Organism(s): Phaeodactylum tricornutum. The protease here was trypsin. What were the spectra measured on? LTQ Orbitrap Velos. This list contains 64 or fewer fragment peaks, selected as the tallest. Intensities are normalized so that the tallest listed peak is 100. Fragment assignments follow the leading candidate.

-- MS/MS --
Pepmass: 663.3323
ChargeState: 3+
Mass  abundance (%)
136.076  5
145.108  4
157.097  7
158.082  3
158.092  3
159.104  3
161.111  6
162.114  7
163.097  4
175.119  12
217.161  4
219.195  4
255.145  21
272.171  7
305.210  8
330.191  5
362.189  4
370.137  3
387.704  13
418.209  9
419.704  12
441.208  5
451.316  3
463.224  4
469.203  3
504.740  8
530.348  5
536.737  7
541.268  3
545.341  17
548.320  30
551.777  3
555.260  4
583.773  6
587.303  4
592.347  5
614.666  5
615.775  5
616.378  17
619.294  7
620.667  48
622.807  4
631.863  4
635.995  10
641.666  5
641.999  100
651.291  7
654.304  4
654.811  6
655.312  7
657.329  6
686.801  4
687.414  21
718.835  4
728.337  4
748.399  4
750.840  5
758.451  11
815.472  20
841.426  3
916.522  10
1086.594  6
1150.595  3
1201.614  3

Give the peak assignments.
641.999  p-CH4SO+++
687.414  y7+
815.472  y9+
616.378  y6+
545.341  y5+
175.119  y1+
419.704  b4++
758.451  y8+
916.522  y10+
305.210  cleaved tag
536.737  b6++
651.291  b9++
1086.594  y12-CH4SO+
657.329  p-H2O+++
615.775  b8++
750.840  b12++
463.224  b5++
362.189  b3++
1201.614  y13-CH4SO+
1150.595  y12+
158.092  y1-NH3+

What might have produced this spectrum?
(+304.21)-RM(+15.99)DDSM(+15.99)TGAAAGVLTR
Probability correct: 99%